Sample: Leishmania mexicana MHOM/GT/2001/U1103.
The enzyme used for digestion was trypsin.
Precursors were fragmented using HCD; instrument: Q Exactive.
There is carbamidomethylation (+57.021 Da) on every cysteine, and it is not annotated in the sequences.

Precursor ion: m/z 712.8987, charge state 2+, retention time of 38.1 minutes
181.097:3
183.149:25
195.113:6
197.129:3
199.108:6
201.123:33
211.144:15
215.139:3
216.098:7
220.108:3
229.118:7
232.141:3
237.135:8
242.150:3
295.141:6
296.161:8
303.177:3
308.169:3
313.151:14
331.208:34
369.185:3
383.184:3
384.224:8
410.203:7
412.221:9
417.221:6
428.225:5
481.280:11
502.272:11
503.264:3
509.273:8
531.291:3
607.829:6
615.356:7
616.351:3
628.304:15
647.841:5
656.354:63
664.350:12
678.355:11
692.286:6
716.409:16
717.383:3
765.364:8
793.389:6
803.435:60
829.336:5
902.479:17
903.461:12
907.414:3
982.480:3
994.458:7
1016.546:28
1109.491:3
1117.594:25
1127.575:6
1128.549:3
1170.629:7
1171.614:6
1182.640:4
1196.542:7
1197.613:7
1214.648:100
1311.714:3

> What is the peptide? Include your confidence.
IPPTNVSTLGNGVR - 99%

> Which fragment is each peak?
181.097 [internal-PT-H2O]; 183.149 [a2]; 195.113 [internal-PP]; 197.129 [internal-TL-H2O]; 199.108 [internal-PT]; 211.144 [b2]; 215.139 [internal-TL]; 216.098 [internal-TN]; 295.141 [internal-PTN-H2O]; 296.161 [internal-PPT]; 313.151 [internal-PTN]; 331.208 [y3]; 410.203 [internal-PPTN]; 412.221 [internal-PTNV]; 428.225 [y4-NH3]; 502.272 [y5]; 509.273 [internal-PPTNV]; 607.829 [y12^2+]; 615.356 [y6]; 647.841 [y13-NH3^2+]; 656.354 [y13^2+]; 716.409 [y7]; 803.435 [y8]; 1016.546 [y10]; 1117.594 [y11]; 1197.613 [y12-NH3]; 1214.648 [y12]

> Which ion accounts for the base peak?
The peak at m/z 1214.648 is assigned to y12, which represents the last 12 residues (PTNVSTLGNGVR), charge 1+.